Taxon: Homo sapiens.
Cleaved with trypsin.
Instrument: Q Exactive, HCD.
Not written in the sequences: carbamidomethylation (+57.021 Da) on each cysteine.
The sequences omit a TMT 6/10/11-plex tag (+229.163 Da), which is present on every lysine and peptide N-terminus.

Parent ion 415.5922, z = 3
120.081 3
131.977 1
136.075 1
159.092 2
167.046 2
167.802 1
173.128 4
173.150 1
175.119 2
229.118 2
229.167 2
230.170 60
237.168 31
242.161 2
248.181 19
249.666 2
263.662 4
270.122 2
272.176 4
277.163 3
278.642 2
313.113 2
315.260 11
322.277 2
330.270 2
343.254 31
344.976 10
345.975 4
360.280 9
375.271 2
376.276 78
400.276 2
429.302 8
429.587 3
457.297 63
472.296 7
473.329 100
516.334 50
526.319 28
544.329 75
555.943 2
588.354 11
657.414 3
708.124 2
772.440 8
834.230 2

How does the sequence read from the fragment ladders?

Precursor record: m/z 415.5922 | charge 3+ | neutral mass 1243.755 Da.

y ions read from the C-terminal end; the starting point is water plus a proton (19.018):
y1 376.276: +357.258 = K(+229.16)
y2 473.329: +97.053 = P
y3 588.354: +115.025 = D
Delta (MH+ - last y): 656.41 = a stretch that the mass alone does not identify

From a start of one proton (1.007), the b ions read from the N-terminal end:
b1 343.254: +342.247 = L/I with the terminal +229.16
b2 457.297: +114.043 = N
b3 544.329: +87.032 = S
b4 657.414: +113.085 = L/I
b5 772.440: +115.026 = D
How far from the last b ion to MH+ minus water? 454.31 = maybe K(+229.16) + P; order not shown

With a calculated mass of 1243.754 Da, LNSIDPK is the matched peptide. These steps cannot tell L from I.

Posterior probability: 99%
Peak labels:
  473.329 y2
  376.276 y1
  544.329 b3
  457.297 b2
  230.170 cleaved tag
  516.334 a3
  237.168 y2(2+)
  343.254 b1
  526.319 b3-H2O
  315.260 a1
  588.354 y3
  429.302 a2
  772.440 b5
  657.414 b4
  229.118 internal ID